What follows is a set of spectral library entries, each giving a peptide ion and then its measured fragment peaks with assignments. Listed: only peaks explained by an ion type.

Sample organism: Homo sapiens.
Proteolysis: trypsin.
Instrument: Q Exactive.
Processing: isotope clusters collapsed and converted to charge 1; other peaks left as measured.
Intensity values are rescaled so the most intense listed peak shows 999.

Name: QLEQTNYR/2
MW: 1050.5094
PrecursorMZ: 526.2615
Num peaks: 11
158.091 46 y1-17
175.118 325 y1
214.153 159 a2
224.138 90 b2-18
225.122 137 b2-17
320.170 85 y2-18
338.182 124 y2
452.227 230 y3
553.272 433 y4
681.330 573 y5
810.372 999 y6
Est. probability: 99%

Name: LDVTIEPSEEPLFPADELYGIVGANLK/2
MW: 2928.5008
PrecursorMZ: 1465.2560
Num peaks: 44
187.142 15 internal TI-28
215.137 13 internal TI
229.115 14 b2
243.131 12 internal IE
298.137 16 internal DVT-18
314.131 13 internal EPS
316.147 12 internal DVT
328.185 36 b3
344.178 36 internal TIE
346.121 13 internal SEE
358.157 14 internal DEL
374.234 19 y3
411.219 172 b4-18
429.229 113 b4
443.174 129 internal EPSE
443.242 35 internal VTIE
502.293 131 y5
514.320 18 a5
524.303 93 b5-18
542.314 40 b5
601.359 106 y6
653.341 70 b6-18
671.357 59 b6
771.461 72 y8
908.987 39 y17^2
934.524 44 y9
966.471 15 b9-18
1047.605 12 y10
1095.519 12 b10-18
1113.523 48 b10
1176.653 69 y11
1459.762 777 y14
1470.714 43 b13
1606.814 82 y15
1816.959 562 y17
1927.986 34 y18-18
1945.984 57 y18
2075.063 19 y19
2162.049 19 y20
2242.079 28 y21-17
2259.113 999 y21
2370.185 50 y22-18
2371.152 17 y22-17
2388.172 76 y22
Est. probability: 99%

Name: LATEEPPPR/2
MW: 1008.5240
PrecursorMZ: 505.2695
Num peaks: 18
157.132 117 a2
175.117 114 y1
185.127 90 b2
233.641 31 y4^2
286.176 29 b3
352.197 24 y3-17
360.136 21 internal TEE
369.220 77 y3
397.208 23 b4-18
415.212 32 b4
439.722 28 y8-18^2
466.276 999 y4
496.263 37 precursor-18^2
526.254 31 b5-18
595.317 131 y5
724.357 110 y6
825.404 304 y7
896.439 108 y8
Est. probability: 99%